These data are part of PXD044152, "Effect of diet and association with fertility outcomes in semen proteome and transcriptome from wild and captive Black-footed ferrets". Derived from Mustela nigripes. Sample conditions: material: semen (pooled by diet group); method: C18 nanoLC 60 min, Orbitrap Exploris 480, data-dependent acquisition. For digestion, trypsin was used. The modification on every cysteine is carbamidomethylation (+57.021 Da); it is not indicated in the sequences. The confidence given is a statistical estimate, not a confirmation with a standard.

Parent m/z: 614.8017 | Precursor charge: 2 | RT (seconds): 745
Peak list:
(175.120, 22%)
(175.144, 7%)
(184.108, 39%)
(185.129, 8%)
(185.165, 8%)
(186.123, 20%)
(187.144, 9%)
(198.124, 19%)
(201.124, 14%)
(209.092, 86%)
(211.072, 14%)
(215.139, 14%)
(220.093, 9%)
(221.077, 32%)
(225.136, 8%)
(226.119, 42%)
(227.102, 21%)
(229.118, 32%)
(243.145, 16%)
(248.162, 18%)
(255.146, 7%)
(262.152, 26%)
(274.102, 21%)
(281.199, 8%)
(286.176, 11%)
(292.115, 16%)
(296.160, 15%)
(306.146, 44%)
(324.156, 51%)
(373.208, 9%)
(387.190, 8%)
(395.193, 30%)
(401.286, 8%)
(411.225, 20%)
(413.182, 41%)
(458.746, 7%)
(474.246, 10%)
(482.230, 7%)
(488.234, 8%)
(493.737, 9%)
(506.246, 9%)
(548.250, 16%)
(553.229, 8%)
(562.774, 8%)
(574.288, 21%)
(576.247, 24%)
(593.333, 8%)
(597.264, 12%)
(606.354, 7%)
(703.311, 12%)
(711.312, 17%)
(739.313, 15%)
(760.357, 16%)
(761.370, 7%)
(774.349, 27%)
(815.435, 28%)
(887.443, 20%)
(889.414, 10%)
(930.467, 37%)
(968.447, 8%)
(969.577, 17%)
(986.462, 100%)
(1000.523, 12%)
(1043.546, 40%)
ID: NKPEWYYTK
Reliability: near certain
Mods: none
Theoretical neutral mass: 1227.5924 Da
Explained intensity: 26%
Bond coverage: 5 of 8
Precursor neutral mass: 1227.589 Da
Order taken from the database: N1-K2, E4-W5, T8-K9
Peak labels:
b(2)-H2O 225.14
b(2)-NH3 226.12
b(2) 243.15
y(2) 248.16
y(3) 411.23
PEW internal 413.18
y(7)++ 493.74
y(4) 574.29
PEWY internal 576.25
PEWYY internal 739.31
y(6) 889.41
y(7)-H2O 968.45
y(7) 986.46
Probably mixed in: VEIIANDQGNR (2+), giving y(1) 175.12, b(2) 229.12, y(4) 474.25, y(6) 703.31, y(7) 774.35, y(9) 1000.52